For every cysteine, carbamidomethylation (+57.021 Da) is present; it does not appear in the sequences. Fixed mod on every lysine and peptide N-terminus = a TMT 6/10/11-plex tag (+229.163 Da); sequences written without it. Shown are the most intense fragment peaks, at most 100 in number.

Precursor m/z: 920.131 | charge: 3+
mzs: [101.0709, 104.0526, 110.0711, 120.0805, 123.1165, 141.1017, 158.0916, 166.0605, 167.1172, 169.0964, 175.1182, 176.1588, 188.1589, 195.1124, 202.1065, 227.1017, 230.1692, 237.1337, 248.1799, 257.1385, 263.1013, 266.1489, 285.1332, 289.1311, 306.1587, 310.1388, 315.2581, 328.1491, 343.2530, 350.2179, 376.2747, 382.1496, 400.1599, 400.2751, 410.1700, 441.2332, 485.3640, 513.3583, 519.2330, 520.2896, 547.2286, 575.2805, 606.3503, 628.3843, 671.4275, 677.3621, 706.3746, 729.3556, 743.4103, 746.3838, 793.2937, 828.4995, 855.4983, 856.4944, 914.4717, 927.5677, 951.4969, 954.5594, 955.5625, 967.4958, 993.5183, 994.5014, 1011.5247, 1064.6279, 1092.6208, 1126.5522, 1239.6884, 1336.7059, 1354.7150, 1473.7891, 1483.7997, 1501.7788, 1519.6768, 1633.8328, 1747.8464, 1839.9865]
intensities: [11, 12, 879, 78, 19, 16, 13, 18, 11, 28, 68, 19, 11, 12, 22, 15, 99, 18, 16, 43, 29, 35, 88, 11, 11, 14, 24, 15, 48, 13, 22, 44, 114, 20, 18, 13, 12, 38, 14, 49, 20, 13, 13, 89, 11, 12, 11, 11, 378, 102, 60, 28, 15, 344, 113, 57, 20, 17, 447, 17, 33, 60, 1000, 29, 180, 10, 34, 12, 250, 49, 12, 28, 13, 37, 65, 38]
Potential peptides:
  LGIDDLVHFDFMDPPAPETLMR (confidence 99%)
Mods: only the fixed ones
Elemental formula: C122[13C]4H193N28[15N]O36S2
Bonds covered: 18 of 21
Organism: Nematostella vectensis
Matched peaks:
- 1011.5247: y9
- 110.0711: Imm-H
- 955.5625: b7
- 743.4103: b5
- 856.4944: b6
- 1354.7150: b10
- 1092.6208: b8
- 400.1599: HFD internal
- 914.4717: y8
- 746.3838: y6
- 230.1692: whole tag
- 628.3843: b4
- 285.1332: HF internal
- 120.0805: Imm-F
- 175.1182: y1
- 1747.8464: b13
- 994.5014: y9-NH3
- 927.5677: a7
- 1473.7891: a11
- 520.2896: y4
- 343.2530: b1
- 257.1385: HF-CO internal
- 513.3583: b3
- 266.1489: PPA internal
- 1239.6884: b9
- 993.5183: y9-H2O
- 1064.6279: a8
- 263.1013: FD internal
- 1501.7788: b11
- 828.4995: a6
- 169.0964: PA internal
- 315.2581: a1
- 400.2751: b2
- 547.2286: HFDF internal
- 410.1700: FDF internal
- 237.1337: VH internal
- 141.1017: PA-CO internal
- 227.1017: PE internal
- 328.1491: PET internal
- 310.1388: DPP internal
- 441.2332: PETL internal
- 1519.6768: y13
- 158.0916: y1-NH3
- 350.2179: LVH internal
- 1336.7059: b10-H2O
- 104.0526: Imm-M
- 195.1124: PP internal
- 485.3640: a3
- 167.1172: PP-CO internal
- 306.1587: y2
- 729.3556: y6-NH3
- 289.1311: y2-NH3
- 1126.5522: y10

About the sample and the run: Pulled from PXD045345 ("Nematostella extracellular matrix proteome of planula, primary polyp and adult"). Sample from Nematostella vectensis. The sample: material: decellularized mesoglea (extracellular matrix). The enzyme used for digestion was trypsin. Mass spectrometer used: Q Exactive.